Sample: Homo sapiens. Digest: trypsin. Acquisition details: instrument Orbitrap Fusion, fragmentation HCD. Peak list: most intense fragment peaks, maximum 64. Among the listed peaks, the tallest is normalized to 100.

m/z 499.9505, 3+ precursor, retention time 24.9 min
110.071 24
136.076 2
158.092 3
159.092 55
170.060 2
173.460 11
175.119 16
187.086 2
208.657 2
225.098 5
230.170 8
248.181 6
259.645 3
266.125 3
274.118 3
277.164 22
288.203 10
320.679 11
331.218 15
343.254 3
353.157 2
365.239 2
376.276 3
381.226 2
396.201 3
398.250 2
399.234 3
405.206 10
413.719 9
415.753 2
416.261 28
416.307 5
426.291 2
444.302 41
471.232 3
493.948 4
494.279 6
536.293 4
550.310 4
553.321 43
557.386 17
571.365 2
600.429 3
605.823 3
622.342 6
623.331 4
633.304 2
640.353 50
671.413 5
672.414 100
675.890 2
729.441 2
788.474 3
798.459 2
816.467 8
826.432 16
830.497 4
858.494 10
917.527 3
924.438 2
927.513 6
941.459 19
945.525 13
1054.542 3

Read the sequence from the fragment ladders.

Precursor m/z 499.9505 at 3+ works out to 1496.830 Da neutral mass.

y series, reading in from the C-terminus, initial value water plus a proton (19.018):
y1 175.119: +156.101 = R
y2 288.203: +113.084 = L/I
y3 416.261: +128.058 = Q
y4 553.321: +137.060 = H
y5 640.353: +87.032 = S
y6 826.432: +186.079 = W
y7 941.459: +115.027 = D
y8 1054.542: +113.083 = L/I
Remainder from the last y ion to MH+: 443.29 = a gap that fits L/I + T, after taking off the terminal +229.16 (order open)

b ladder as read from the N-terminus, with a proton (1.007) as the base:
b1 331.218: +330.211 = T with the terminal +229.16
b2 444.302: +113.084 = L/I
b3 557.386: +113.084 = L/I
b4 672.414: +115.028 = D
b5 858.494: +186.080 = W
b6 945.525: +87.031 = S

This spectrum was matched to (+229.16)-TIIDWSHQIR, which has a computed mass of 1496.830 Da. The steps do not tell L from I, so the letters chosen there are not shown by the ladders.

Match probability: 99%
Ion assignments:
175.119: y1+ +R
288.203: y2+ +I
416.261: y3+ +Q
553.321: y4+ +H
277.164: y4++
640.353: y5+ +S
320.679: y5++
826.432: y6+ +W
413.719: y6++
941.459: y7+ +D
471.232: y7++
1054.542: y8+ +I
331.218: b1+ +(+229.16)-T
444.302: b2+ +I
557.386: b3+ +I
672.414: b4+ +D
858.494: b5+ +W
945.525: b6+ +S
605.823: b8++ +HQ
158.092: y1-NH3+
398.250: y3-H2O+
399.234: y3-NH3+
536.293: y4-NH3+
622.342: y5-H2O+
623.331: y5-NH3+
405.206: y6-NH3++
924.438: y7-NH3+
426.291: b2-H2O+
927.513: b6-H2O+
416.307: a2+
830.497: a5+
917.527: a6+
493.948: parent-H2O+++
494.279: parent-NH3+++
225.098: internal-SH
266.125: internal-HQ
274.118: internal-WS
353.157: internal-SHQ
110.071: imm H
159.092: imm W
230.170: cleaved tag